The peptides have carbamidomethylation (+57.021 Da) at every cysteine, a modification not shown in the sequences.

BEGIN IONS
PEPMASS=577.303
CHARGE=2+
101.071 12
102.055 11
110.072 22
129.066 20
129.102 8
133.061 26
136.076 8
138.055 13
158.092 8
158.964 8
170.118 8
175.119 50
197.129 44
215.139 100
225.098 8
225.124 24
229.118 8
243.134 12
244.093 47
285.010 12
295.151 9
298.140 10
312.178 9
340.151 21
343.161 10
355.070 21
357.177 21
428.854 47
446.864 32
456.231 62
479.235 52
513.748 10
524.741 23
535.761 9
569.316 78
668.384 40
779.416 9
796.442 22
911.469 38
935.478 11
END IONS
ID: EIDQVIGSHR
Match probability: 0.99
Mods: none
Formula: C48H80N16O17
Theoretical neutral mass: 1152.5887 Da
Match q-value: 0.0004
Neutral mass: 1152.591 Da
Residues whose order the peaks leave open: E1-I2, G7-S8
Identified fragments: 175.119 y1 | 312.178 y2 | 456.231 y4 | 569.316 y5 | 668.384 y6 | 796.442 y7 | 911.469 y8 | 243.134 b2 | 158.092 y1-17 | 295.151 y2-17 | 779.416 y7-17 | 225.124 b2-18 | 340.151 b3-18 | 102.055 a1 | 215.139 a2 | 225.098 int(SH) | 229.118 int(ID) | 244.093 int(DQ) | 343.161 int(DQV) | 357.177 int(IDQ) | 101.071 Q immonium | 110.072 H immonium

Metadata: The sample under study is from Rattus norvegicus. Proteins were digested with trypsin.